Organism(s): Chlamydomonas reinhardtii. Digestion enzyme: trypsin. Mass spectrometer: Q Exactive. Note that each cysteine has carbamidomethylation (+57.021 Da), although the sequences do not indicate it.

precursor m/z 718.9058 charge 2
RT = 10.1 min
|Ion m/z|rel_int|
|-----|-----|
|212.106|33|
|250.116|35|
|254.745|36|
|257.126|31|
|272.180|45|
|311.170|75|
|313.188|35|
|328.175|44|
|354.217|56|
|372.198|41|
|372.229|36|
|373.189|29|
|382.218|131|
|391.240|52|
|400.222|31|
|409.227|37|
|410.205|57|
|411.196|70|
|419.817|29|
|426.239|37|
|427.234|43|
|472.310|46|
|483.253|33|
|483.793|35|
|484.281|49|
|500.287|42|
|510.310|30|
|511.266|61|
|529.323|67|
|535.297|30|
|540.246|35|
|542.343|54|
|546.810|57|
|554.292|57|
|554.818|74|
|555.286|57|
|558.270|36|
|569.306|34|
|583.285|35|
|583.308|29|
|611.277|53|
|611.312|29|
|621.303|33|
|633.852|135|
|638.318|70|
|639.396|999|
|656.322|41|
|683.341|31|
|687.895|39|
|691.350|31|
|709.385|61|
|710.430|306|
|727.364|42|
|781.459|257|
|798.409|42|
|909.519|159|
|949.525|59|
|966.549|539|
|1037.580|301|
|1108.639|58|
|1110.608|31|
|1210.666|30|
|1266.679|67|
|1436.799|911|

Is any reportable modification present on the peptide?
No modification to report.

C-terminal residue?
Arginine, written R.

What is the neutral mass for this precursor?
A neutral mass of 1435.797 Da follows from (m/z − 1.00728) × 2.

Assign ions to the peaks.
542.343  y5
639.396  y6
710.430  y7
781.459  y8
391.240  y8^2+
909.519  y9
966.549  y10
1037.580  y11
1108.639  y12
554.818  y12^2+
1266.679  y14
633.852  y14^2+
400.222  b5
727.364  b9
798.409  b10
949.525  y10-NH3
311.170  b4-H2O
638.318  b8-H2O
1436.799  parent
257.126  internal AGQ

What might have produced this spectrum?
1. AVGTAAGQAAPAAKPR [high]

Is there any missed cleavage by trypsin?
No missed sites.